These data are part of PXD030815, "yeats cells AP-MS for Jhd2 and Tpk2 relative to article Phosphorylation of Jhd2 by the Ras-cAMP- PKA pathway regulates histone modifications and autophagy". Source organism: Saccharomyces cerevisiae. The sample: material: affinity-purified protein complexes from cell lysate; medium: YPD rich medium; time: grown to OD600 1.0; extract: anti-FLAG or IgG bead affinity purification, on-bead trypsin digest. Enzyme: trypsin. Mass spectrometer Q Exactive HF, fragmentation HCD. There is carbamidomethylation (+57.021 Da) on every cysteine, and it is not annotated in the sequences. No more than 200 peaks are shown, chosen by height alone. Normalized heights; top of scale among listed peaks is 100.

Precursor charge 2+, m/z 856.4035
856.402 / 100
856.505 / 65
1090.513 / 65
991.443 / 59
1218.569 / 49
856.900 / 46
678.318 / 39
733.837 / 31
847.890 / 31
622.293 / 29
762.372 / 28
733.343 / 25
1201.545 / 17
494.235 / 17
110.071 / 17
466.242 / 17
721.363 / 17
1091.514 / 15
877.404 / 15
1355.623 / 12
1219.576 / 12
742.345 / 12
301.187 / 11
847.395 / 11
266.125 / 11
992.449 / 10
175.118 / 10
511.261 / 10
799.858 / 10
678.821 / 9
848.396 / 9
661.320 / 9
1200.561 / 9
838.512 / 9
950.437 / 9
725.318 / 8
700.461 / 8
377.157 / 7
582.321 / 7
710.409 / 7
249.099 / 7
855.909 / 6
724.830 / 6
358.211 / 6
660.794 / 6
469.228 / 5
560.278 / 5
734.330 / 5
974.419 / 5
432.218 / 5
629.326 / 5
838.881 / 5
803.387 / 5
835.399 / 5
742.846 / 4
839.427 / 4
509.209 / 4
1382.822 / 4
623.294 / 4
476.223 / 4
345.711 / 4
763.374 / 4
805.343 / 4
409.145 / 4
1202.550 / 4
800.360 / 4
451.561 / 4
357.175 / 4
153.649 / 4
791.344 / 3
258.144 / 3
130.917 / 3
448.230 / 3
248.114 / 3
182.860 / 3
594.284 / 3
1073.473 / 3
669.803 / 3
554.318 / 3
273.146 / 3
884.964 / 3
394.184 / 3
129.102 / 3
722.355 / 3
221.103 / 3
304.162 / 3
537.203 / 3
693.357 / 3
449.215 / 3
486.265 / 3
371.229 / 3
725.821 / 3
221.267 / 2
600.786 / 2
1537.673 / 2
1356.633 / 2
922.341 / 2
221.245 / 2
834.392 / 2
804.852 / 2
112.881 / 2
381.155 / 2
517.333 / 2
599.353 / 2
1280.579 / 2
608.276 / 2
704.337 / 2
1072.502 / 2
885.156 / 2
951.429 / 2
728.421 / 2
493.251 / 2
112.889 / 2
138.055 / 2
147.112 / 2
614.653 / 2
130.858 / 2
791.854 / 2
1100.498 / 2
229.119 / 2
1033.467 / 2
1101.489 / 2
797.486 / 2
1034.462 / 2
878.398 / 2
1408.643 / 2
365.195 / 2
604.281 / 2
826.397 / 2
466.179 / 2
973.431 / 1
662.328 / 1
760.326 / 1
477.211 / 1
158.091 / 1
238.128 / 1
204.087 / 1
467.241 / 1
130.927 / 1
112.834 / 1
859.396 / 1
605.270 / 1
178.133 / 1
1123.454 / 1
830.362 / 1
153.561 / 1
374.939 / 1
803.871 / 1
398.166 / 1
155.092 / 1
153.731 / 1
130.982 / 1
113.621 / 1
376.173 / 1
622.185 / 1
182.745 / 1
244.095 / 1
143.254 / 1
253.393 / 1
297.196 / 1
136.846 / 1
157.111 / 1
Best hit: IDQHQVNDTTQQER
Confidence: confident, 99%
Other contenders: n/a
PTMs: none
Chemical formula: C68H110N24O28
Monoisotopic mass: 1710.7921 Da
Error: +0.2 ppm
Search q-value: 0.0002
From protein: Nuclear segregation protein BFR1 (BFR1, P38934)
Protein's organism: Saccharomyces cerevisiae
Measured neutral mass: 1710.792 Da
Termini: one end was not made by the enzyme
Annotation:
- y1 +R, 175.118
- y2 +E, 304.162
- y3 +Q, 432.218
- y4 +Q, 560.278
- y5 +T, 661.320
- y6 +T, 762.372
- y7 +D, 877.404
- y8 +N, 991.443
- y9 +V, 1090.513
- y10 +Q, 1218.569
- y11 +H, 1355.623
- y11^2, 678.318
- y12^2 +Q, 742.345
- y13^2 +D, 799.858
- b2 +ID, 229.119
- b3 +Q, 357.175
- b4 +H, 494.235
- b5 +Q, 622.293
- b6 +V, 721.363
- b7 +N, 835.399
- b8 +D, 950.437
- b11 +TTQ, 1280.579
- b12 +Q, 1408.643
- b13 +E, 1537.673
- y1-17, 158.091
- y7-18, 859.396
- y8-18, 973.431
- y8-17, 974.419
- y9-18, 1072.502
- y9-17, 1073.473
- y10-18, 1200.561
- y10-17, 1201.545
- y10-18^2, 600.786
- y11-17^2, 669.803
- y12-18^2, 733.343
- y12-17^2, 733.837
- y13-17^2, 791.344
- b4-18, 476.223
- b4-17, 477.211
- b5-18, 604.281
- b5-17, 605.270
- b6-17, 704.337
- b9-18, 1033.467
- a4, 466.242
- prec-18^2, 847.395
- prec-17^2, 847.890
- prec^2, 856.402
- QH-28 internal, 238.128
- DQ internal, 244.095
- QH internal, 266.125
- HQV internal, 365.195
- QHQ internal, 394.184
- QHQV internal, 493.251
- DQHQ internal, 509.209
- Imm-H, 110.071
- a4 13C, 467.241
- b5 13C, 623.294
- y5 13C, 662.328
- y11^2 13C, 678.821
- y12^2 13C, 742.846
- y6 13C, 763.374
- y13^2 13C, 800.360
- prec-17^2 13C, 848.396
- prec^2 13C, 856.900
- y8 13C, 992.449
- b9-18 13C, 1034.462
- y9 13C, 1091.514
- y10-17 13C, 1202.550
- y10 13C, 1219.576
- y11 13C, 1356.633